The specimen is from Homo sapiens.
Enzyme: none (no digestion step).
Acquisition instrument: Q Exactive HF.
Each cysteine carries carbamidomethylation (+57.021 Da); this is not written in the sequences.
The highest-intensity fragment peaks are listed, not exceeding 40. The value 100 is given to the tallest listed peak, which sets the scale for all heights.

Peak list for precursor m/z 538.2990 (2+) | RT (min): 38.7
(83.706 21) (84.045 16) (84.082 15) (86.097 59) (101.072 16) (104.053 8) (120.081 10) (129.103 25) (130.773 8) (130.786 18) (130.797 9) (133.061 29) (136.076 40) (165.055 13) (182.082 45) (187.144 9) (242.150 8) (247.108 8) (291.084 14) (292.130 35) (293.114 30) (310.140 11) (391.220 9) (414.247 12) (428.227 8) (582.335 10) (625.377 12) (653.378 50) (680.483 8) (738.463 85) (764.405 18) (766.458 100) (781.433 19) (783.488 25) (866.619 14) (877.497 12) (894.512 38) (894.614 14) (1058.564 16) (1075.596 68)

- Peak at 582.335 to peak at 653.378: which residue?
  With a residue mass of 71.037, alanine (A) matches the gap of 71.043.

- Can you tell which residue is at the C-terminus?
  Residue: tyrosine (Y).

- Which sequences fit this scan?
  RKEPAALQY 99%

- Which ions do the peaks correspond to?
  84.045 is Imm-E-H2O, 84.082 is Imm-K-NH3, 86.097 is Imm-L/I, 101.072 is Imm-Q, 136.076 is Imm-Y, 182.082 is y1+, 242.150 is LQ internal, 292.130 is y2-H2O+, 293.114 is y2-NH3+, 310.140 is y2+, 414.247 is b3+, 582.335 is b5+, 625.377 is a6+, 653.378 is b6+, 738.463 is a7+, 766.458 is b7+, 877.497 is b8-NH3+, 894.512 is b8+, 1075.596 is precursor+

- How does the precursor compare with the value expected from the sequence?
  Calc. m/z 538.2984, error +1.2 ppm.